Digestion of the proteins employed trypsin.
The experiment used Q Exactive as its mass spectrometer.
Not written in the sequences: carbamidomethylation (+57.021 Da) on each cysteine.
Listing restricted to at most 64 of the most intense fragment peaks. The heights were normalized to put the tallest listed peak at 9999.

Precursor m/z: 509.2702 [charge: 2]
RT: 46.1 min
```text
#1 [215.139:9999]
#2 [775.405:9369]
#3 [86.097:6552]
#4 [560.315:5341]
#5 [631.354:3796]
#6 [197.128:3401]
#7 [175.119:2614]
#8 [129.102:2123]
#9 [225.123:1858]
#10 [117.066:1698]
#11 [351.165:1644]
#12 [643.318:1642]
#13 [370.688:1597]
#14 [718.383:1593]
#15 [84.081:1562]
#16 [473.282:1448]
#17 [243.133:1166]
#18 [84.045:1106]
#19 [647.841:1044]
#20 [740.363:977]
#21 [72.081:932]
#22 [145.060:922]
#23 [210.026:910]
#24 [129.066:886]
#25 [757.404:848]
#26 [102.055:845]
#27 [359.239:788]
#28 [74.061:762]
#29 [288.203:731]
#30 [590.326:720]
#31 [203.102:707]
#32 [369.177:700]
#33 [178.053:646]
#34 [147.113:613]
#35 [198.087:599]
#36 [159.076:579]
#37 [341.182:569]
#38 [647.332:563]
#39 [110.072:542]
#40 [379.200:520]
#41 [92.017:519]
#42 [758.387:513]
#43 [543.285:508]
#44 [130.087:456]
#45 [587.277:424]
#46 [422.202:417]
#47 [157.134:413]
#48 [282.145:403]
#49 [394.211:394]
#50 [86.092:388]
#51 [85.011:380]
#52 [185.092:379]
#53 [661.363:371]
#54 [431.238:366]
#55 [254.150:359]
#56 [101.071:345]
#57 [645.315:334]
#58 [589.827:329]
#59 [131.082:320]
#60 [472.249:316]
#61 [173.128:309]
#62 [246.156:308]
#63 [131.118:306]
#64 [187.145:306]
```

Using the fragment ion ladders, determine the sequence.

The uncharged mass of the precursor at m/z 509.2702 (2+) is 1016.526 Da.

y series (read from the C-terminus; start 19.018, water plus a proton):
y1 175.119: +156.101 = R
y2 288.203: +113.084 = L/I
y3 359.239: +71.036 = A
y4 473.282: +114.043 = N
y5 560.315: +87.033 = S
y6 631.354: +71.039 = A
y7 718.383: +87.029 = S
y8 775.405: +57.022 = G
Gap from the last y ion to MH+: 242.13 = a gap that could be E + L/I, or K + N

What the steps support is <242.13>GSASNALR; they leave the rest open. Each L may be isoleucine.

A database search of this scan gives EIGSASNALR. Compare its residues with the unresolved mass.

242.13 Da is EI, whose residues add up to 242.127.
Whole peptide: calculated 1016.525 Da, measured 1016.526.

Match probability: 0.99
Ion assignments: 175.119 -> y1 | 288.203 -> y2 | 359.239 -> y3 | 473.282 -> y4 | 560.315 -> y5 | 631.354 -> y6 | 718.383 -> y7 | 775.405 -> y8 | 243.133 -> b2 | 543.285 -> y5-NH3 | 379.200 -> y8-H2O++ | 225.123 -> b2-H2O | 282.145 -> b3-H2O | 369.177 -> b4-H2O | 102.055 -> a1 | 215.139 -> a2 | 117.066 -> GS-CO internal | 131.082 -> SA-CO internal | 145.060 -> GS internal | 159.076 -> SA internal | 84.045 -> imm E-H2O | 86.097 -> imm L/I